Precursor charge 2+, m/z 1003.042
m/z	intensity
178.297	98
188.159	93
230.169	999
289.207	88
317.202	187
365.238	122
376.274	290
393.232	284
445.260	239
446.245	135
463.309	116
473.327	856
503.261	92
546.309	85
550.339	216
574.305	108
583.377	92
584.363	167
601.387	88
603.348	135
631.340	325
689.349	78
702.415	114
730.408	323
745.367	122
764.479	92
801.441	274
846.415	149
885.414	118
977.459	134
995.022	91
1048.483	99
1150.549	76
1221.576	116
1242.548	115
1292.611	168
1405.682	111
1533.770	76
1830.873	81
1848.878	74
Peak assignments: y1 (376.27); y2 (473.33); y3 (601.39); b1 (317.20); b2 (446.25); b3 (503.26); b4 (574.31); b6 (745.37); b7 (846.42); b8 (977.46); b9 (1048.48); y3-H2O (583.38); y3-NH3 (584.36); a1 (289.21); a4 (546.31); intact tag (230.17)
Peptide: [+229.1629]-SEGANGTMATAAIQPK[+229.1629]
Posterior probability: 0.99
Chemical formula: C79[13C]8H147N21[15N]2O28S; Monoisotopic mass: 2004.0716 Da; Bond coverage: 11 of 15

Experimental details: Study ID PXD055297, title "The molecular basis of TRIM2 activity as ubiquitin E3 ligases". Organisms in this study: Homo sapiens and Mus musculus. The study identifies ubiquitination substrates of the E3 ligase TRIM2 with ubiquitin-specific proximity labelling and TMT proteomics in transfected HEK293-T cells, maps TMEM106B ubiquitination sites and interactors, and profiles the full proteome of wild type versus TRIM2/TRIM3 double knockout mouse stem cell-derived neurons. The protein sample was treated with trypsin for digestion. Peptide fragmentation: HCD.